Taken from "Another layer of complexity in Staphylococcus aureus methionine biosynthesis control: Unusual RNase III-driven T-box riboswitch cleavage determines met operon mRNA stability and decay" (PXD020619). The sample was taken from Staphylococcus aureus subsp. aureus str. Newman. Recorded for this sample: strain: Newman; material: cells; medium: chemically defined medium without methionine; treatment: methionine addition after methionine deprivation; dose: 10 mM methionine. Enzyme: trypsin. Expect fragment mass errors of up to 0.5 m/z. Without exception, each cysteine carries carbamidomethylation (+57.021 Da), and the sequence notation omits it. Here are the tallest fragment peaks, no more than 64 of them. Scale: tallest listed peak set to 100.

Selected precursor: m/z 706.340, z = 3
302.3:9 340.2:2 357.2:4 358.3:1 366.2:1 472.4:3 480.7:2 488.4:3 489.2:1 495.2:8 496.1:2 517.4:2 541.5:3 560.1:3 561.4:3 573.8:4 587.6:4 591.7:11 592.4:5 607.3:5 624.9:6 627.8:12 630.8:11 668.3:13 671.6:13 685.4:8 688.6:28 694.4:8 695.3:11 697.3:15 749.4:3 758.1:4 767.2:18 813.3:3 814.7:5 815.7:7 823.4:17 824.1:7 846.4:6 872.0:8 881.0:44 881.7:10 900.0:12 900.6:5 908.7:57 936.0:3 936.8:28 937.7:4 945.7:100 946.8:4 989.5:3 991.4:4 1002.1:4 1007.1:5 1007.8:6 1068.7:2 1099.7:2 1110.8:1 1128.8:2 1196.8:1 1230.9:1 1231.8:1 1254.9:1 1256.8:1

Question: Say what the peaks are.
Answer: 488.4: y4; 989.5: y8; 495.2: y8++; 627.8: y10++; 685.4: y11++; 767.2: y12++; 823.4: y13++; 881.0: y14++; 945.7: y15++; 630.8: y15+++; 1002.1: y16++; 357.2: b3; 472.4: b4; 815.7: b13++; 908.7: b15++; 872.0: y14-H2O++; 846.4: b7-NH3; 302.3: y2 or y5++; 936.8: y15-H2O++ or y15-NH3++

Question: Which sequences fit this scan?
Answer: NLEDLYDK[Label:13C(6)15N(2)]EGYR[Label:13C(6)15N(4)]DGEFK[Label:13C(6)15N(2)]
Chance of being right: 0.99
Runners-up: none

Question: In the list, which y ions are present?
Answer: y4, y8, y10, y11, y12, y13, y14, y15 and y16.

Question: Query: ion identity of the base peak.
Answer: The annotation at m/z 945.7 is y15++, which stands for the last 15 residues (EDLYDKEGYRDGEFK), charge 2+.

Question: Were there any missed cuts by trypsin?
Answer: There are none.

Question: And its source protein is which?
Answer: Uncharacterized lipoprotein SAV0441 (lpl5, Q99WG1), residues 53 to 69 (other genes whose proteins hold it: 5).